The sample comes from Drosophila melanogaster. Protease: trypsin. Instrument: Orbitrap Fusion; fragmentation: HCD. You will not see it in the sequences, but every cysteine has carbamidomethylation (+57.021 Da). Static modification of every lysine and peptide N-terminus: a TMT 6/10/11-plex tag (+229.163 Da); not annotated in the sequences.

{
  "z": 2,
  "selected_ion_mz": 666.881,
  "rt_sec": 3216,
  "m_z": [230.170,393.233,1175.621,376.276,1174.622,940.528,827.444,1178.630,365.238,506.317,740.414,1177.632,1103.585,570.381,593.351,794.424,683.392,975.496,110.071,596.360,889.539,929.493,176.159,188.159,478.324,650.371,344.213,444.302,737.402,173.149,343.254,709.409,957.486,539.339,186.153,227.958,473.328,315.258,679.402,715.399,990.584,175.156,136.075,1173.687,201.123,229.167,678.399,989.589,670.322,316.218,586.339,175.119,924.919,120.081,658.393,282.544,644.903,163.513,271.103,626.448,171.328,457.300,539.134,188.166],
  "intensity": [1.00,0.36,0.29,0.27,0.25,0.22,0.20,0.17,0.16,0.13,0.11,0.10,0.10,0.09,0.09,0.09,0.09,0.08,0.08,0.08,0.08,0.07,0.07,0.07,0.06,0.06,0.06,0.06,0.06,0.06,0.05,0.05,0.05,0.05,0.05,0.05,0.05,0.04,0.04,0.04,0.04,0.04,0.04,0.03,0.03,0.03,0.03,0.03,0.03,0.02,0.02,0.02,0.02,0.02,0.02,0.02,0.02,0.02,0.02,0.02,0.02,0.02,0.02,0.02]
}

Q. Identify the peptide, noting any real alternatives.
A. YLSGSGYK
Conf.: 99%
Alternatives: none

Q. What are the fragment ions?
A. 136.075 -> Y immonium, 230.170 -> tag ion, 365.238 -> a1+, 376.276 -> y1+, 393.233 -> b1+, 478.324 -> a2+, 506.317 -> b2+, 539.339 -> y2+, 593.351 -> b3+, 596.360 -> y3+, 650.371 -> b4+, 683.392 -> y4+, 709.409 -> a5+, 737.402 -> b5+, 740.414 -> y5+, 794.424 -> b6+, 827.444 -> y6+, 929.493 -> a7+, 940.528 -> y7+, 957.486 -> b7+

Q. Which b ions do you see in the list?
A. b1, b2, b3, b4, b5, b6 and b7.